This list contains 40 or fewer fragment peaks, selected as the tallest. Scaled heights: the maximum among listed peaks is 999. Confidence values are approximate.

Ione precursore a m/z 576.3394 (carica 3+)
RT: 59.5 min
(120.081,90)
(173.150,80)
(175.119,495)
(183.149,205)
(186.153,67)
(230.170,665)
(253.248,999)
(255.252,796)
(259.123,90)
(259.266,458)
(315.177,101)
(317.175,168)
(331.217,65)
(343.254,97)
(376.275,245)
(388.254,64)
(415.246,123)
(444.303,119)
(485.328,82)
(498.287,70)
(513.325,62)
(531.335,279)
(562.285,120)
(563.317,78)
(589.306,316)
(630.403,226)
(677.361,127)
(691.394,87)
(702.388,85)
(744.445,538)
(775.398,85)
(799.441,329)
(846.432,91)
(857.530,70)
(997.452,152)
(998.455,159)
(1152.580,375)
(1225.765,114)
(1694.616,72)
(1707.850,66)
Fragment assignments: y1 = 175.119; y6 = 589.306; y7 = 702.388; y8 = 799.441; b1 = 343.254; b2 = 444.303; b3 = 531.335; b4 = 630.403; b5 = 744.445; b6 = 857.530; b3-H2O = 513.325; tag ion = 230.170
What it could be:
* (+229.16)-LTSVNLAPISGGNVR - 0.99
Theoretical neutral mass: 1725.9940 Da
Mass error: +1.4 ppm
Cleavages seen: 10 of 14
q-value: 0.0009
From protein: Probable glucan 1,3-alpha-glucosidase (KIW84_051910, A0A9D5AGN1)
Position in protein: 833-847
Observed mass: 1725.996 Da
Order taken from the database: S10-V14

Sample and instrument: Source organism: Lathyrus oleraceus subsp. oleraceus. Digest: trypsin. Spectrometer: Q Exactive.